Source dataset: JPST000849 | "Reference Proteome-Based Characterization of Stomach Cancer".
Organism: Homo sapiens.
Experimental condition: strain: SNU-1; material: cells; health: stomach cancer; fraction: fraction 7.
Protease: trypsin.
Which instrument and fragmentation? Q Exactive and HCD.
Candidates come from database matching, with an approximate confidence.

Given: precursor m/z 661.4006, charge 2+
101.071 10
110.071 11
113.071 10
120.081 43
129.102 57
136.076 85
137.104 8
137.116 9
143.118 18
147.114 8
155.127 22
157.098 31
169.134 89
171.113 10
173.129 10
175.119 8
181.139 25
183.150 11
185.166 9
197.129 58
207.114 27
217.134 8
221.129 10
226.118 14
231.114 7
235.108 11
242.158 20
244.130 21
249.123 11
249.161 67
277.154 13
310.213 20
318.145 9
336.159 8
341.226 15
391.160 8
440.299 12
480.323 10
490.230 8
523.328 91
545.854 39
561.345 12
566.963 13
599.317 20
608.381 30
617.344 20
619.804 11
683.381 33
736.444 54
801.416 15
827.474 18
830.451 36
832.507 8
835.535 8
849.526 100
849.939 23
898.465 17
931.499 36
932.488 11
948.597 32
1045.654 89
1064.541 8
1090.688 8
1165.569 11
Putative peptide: LYPVLQQSLVR[Label:13C(6)]
Estimated confidence: 99%
Theoretical neutral mass: 1320.7861 Da
Backbone bonds with an ion: 7 of 10
Protein match: Exosome complex component MTR3 (EXOSC6, Q5RKV6)
Location: 251-261
Organism: Homo sapiens
Precursor neutral mass: 1320.787 Da
Peaks accounted for: Imm-Q = 101.071, Imm-Y = 136.076, y1 = 181.139, a2 = 249.161, b2 = 277.154, internal PVL = 310.213, y4 = 480.323, y9++ = 523.328, y5 = 608.381, y6 = 736.444, y7-NH3 = 832.507, y7 = 849.526, y8 = 948.597, y9 = 1045.654